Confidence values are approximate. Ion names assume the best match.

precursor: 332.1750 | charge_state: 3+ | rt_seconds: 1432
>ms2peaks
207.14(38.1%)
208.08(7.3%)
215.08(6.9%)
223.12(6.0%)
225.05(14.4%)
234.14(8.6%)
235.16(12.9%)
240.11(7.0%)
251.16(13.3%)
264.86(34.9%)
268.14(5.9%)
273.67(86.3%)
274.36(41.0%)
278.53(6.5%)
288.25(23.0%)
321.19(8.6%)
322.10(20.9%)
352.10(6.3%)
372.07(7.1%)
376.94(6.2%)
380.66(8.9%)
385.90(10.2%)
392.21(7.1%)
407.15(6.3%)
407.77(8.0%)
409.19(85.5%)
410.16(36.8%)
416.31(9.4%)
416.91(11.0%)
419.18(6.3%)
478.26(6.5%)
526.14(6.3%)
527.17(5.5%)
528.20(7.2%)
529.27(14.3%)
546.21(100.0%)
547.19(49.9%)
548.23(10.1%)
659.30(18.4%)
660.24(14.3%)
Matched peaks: {"y2 +FR": 322.10, "y3 +S": 409.19, "y4 +H": 546.21, "y4++": 273.67, "y5 +I": 659.30, "y6++ +T": 380.66, "y7++ +A": 416.31, "b2 +YA": 235.16, "b4++ +TI": 225.05, "y3-NH3": 392.21, "y4-H2O": 528.20, "y5-H2O++": 321.19, "y7-H2O++": 407.15, "a2": 207.14}
Putative peptide: YATIHSFR (99%)
Mass error: -0.0 ppm; Intensity explained: 54%; Cleavages seen: 6 of 7; Protein match: Sporulation-control protein spo0M (spo0M, P71088); Neutral mass: 993.503 Da

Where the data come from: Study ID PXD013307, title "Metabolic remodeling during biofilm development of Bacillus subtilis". The analysed material came from Bacillus subtilis subsp. subtilis NCIB 3610 = ATCC 6051 = DSM 10. Sample details: strain: NCIB 3610; material: pellicle biofilm cells; time: 32 h. The proteins underwent trypsin digestion. These are HCD spectra. MS2 resolution: low (0.5 m/z tolerance).